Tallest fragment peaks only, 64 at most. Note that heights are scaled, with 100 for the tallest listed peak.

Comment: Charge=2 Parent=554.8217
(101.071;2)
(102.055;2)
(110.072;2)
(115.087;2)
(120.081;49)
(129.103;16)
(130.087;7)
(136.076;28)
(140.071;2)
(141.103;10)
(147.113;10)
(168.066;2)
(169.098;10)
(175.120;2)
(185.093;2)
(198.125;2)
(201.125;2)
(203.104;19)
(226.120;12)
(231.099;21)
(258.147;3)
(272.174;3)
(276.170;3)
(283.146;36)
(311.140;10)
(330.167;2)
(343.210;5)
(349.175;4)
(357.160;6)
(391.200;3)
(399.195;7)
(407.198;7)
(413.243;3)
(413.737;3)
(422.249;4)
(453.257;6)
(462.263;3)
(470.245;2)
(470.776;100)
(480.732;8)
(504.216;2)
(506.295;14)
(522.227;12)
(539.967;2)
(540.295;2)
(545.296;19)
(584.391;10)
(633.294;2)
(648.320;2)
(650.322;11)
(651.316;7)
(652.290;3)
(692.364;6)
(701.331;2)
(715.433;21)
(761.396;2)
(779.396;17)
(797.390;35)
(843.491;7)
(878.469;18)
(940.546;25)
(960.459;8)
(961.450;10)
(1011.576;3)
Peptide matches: {"PAPQMIKAPR": "99%"}
Chemical formula: C49H85N15O12S
Calculated mass: 1107.6223 Da
Precursor mass error: +5.9 ppm
Share of listed intensity explained: 35%
Bond coverage: 8 of 9
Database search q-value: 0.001
Termini: one end was not made by the enzyme
Residues whose order the peaks leave open: I6-K7
Fragment annotation: 101.071 is immonium Q, 141.103 is a_2, 169.098 is b_2, 175.120 is y_1, 272.174 is y_2, 343.210 is y_3, 357.160 is int(PQM), 413.737 is y_7-NH3^2, 422.249 is y_7^2, 462.263 is y_8-NH3^2, 470.245 is int(PQMI), 470.776 is y_8^2, 506.295 is y_9^2, 584.391 is y_5, 715.433 is y_6, 843.491 is y_7, 940.546 is y_8, 1011.576 is y_9

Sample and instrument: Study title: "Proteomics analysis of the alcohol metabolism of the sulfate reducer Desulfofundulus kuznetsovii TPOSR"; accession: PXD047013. The specimen is from Desulfofundulus sp. TPOSR. Protease used: trypsin. The instrument was Orbitrap Exploris 480, and the fragmentation method was HCD.